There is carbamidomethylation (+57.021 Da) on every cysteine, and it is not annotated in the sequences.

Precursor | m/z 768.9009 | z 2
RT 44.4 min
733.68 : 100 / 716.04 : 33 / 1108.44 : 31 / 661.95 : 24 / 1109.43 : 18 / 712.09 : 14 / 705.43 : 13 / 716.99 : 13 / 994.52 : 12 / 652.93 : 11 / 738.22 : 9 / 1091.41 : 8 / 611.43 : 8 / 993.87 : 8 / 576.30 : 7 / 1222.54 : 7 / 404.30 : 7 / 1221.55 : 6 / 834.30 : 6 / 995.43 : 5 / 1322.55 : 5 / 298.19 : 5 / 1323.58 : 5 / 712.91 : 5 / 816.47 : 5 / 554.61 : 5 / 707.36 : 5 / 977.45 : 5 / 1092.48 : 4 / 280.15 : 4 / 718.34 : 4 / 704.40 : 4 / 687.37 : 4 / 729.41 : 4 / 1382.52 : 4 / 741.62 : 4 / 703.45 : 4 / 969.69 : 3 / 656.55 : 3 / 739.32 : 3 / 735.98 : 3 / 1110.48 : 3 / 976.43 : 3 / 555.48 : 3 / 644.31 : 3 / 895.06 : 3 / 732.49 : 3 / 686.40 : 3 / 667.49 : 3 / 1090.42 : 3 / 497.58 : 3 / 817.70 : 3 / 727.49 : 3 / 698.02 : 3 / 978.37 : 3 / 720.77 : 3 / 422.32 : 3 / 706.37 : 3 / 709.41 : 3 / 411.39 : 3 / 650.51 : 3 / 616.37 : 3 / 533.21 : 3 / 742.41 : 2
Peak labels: y3 at 404.30, y5 at 576.30, y6 at 705.43, y8 at 994.52, y9 at 1108.44, y10 at 1221.55, y11 at 1322.55, y11(2+) at 661.95, y12(2+) at 712.09, b12 at 1382.52, y6-H2O at 687.37, y7-H2O at 816.47, y8-H2O at 976.43, y8-NH3 at 977.45, y9-H2O at 1090.42, y9-NH3 at 1091.41, y11-H2O(2+) at 652.93, b3-H2O at 298.19, y6 M+1 at 706.37, y8-NH3 M+1 at 978.37, y8 M+1 at 995.43, y9-NH3 M+1 at 1092.48, y9 M+1 at 1109.43, y11 M+1 at 1323.58
Interpretation: LTTINCEEGDK(+8)LK(+8) (99%)
Share of listed intensity explained: 42%
Backbone bonds with an ion: 9 of 12
Precursor neutral mass: 1535.787 Da
Order not fixed by the main ion series: C6-E7, G9-D10, K11-L12

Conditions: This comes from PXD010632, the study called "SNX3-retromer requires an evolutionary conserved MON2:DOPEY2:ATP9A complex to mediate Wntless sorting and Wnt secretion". The sample was taken from Homo sapiens. The sample: strain: RPE-1; material: cell lysate; extract: GFP nanotrap immunoprecipitation; silac channels: GFP (light), GFP-SNX3 (medium), GFP-SNX12 (heavy). Protein digestion was performed with trypsin. Acquisition: CID on LTQ Orbitrap Velos. The fragment scans are low resolution (about ±0.5 m/z).